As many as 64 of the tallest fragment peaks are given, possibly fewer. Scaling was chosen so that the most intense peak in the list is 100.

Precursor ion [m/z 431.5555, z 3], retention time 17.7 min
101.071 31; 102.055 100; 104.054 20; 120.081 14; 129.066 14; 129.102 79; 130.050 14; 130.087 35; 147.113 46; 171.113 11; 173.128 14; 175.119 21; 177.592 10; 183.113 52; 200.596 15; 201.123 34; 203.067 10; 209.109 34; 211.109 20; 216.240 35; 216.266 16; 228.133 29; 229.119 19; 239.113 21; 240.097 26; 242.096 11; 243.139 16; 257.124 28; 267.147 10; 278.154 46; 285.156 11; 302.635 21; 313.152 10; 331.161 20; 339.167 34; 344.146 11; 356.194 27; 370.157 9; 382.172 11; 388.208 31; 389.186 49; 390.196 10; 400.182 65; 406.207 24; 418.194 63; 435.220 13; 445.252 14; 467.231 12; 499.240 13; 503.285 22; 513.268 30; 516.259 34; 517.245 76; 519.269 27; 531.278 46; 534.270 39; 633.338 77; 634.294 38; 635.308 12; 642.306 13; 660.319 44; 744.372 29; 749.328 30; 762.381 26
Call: KSDSIEVQQMK
P(correct): 99%
Mass error: +0.4 ppm; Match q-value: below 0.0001; Order taken from the database: K1-D3
Interpreted peaks: y1 = 147.113, y2 = 278.154, y3 = 406.207, y4 = 534.270, y5 = 633.338, y6 = 762.381, b3 = 331.161, b4 = 418.194, b5 = 531.278, b6 = 660.319, y1-18 = 129.102, y1-17 = 130.087, y3-17 = 389.186, y4-18 = 516.259, y4-17 = 517.245, y6-18 = 744.372, b3-18 = 313.152, b4-18 = 400.182, b4-18^2 = 200.596, b5-18 = 513.268, b6-18 = 642.306, b8-18^2 = 435.220, a4 = 390.196, a5 = 503.285, internal-SI-28 = 173.128, internal-SI-18 = 183.113, internal-SI = 201.123, internal-SD = 203.067, internal-VQ = 228.133, internal-QQ = 257.124, internal-VQQ = 356.194, immonium Q = 101.071, immonium E = 102.055, immonium M = 104.054
Probable second peptide in the scan: LDDIAC[+57.0215]R (2+, m/z 431.71): y1 = 175.119, b2 = 229.119, b3 = 344.146, y4 = 519.269, y5 = 634.294, y6 = 749.328

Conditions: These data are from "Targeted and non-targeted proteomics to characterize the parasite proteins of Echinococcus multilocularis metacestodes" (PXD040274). Material from Echinococcus multilocularis was analysed. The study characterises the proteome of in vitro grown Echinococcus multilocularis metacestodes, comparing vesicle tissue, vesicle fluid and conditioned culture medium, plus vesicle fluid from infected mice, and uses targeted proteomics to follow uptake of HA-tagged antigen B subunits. Conditions of this sample: material: metacestode vesicle tissue; method: nanoLC C18, Q Exactive, data-dependent label-free. The peptides come from proteins digested with trypsin. The peptide ions were fragmented by HCD.